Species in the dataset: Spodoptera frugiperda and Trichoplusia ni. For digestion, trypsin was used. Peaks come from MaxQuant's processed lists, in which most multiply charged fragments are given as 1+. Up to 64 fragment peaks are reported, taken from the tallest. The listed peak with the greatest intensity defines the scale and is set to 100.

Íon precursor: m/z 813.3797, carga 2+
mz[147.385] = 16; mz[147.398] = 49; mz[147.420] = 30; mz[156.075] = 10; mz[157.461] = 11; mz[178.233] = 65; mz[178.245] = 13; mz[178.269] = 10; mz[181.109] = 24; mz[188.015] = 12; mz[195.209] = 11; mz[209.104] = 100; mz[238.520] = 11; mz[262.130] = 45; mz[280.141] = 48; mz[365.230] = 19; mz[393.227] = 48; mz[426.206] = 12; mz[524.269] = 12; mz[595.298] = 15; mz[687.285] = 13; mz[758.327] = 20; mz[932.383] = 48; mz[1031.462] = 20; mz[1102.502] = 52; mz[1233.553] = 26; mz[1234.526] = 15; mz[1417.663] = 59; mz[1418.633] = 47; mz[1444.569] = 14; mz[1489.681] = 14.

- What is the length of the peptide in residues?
  The peptide is 16 residues long.

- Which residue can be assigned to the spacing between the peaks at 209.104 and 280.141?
  The two peaks differ by 71.037; this matches alanine (A), residue mass 71.037.

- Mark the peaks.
  687.285 y6, 758.327 y7 +A, 932.383 y9 +SS, 1031.462 y10 +V, 1102.502 y11 +A, 1233.553 y12 +M, 1417.663 y14 +AL, 209.104 b2 +HA, 280.141 b3 +A, 393.227 b4 +L, 524.269 b5 +M, 595.298 b6 +A, 262.130 b3-H2O, 181.109 a2, 365.230 a4

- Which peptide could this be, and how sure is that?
  HAALMAVSSAGEGC[Carbamidomethyl]HK
Assignment confidence: firm

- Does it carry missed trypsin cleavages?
  None were missed.

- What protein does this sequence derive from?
  Importin-5 (LOC118262844, A0A2H1V8C6, Spodoptera frugiperda), residues 386 to 401 (shared; other genes: 2).

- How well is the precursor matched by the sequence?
  The deviation from the calculated m/z of 813.3798 is -0.1 ppm.